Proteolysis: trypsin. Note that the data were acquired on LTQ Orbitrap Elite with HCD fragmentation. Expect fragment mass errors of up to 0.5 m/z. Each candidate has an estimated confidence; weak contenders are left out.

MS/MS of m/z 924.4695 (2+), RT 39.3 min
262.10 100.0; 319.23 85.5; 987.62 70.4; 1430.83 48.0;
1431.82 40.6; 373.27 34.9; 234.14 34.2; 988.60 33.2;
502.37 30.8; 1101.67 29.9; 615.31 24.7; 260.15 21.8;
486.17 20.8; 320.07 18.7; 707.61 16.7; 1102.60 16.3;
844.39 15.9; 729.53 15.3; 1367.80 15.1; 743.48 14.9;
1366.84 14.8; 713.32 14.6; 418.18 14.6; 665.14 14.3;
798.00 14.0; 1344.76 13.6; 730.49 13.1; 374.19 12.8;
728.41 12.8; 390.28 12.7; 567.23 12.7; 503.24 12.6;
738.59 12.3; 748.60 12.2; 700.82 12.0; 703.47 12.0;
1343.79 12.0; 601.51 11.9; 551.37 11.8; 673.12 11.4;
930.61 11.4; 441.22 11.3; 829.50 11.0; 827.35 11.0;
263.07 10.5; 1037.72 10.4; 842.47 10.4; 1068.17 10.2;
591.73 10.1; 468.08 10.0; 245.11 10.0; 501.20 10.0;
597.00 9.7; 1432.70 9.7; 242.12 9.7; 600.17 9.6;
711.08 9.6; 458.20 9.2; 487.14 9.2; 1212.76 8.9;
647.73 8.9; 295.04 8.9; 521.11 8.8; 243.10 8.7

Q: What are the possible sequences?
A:
* NFGVSNQNPM[Oxidation]QIELLK, high

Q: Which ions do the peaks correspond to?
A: 262.10 [b2]; 319.23 [b3]; 987.62 [y8]; 1430.83 [y12]; 1431.82 [y12 M+1]; 373.27 [y3]; 234.14 [a2]; 988.60 [y8 M+1]; 502.37 [y4]; 1101.67 [y9]; 615.31 [y5 or y10++]; 260.15 [y2]; 1102.60 [y9 M+1]; 844.39 [b8-NH3]; 743.48 [y6]; 418.18 [b4]; 374.19 [y3 M+1]; 390.28 [a4]; 503.24 [y4 M+1]; 1343.79 [y11]; 551.37 [y9++]; 245.11 [b2-NH3]; 242.12 [y2-H2O]

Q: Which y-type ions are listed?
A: y2, y3, y4, y6, y8, y9, y11 and y12.

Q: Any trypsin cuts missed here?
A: No site was missed.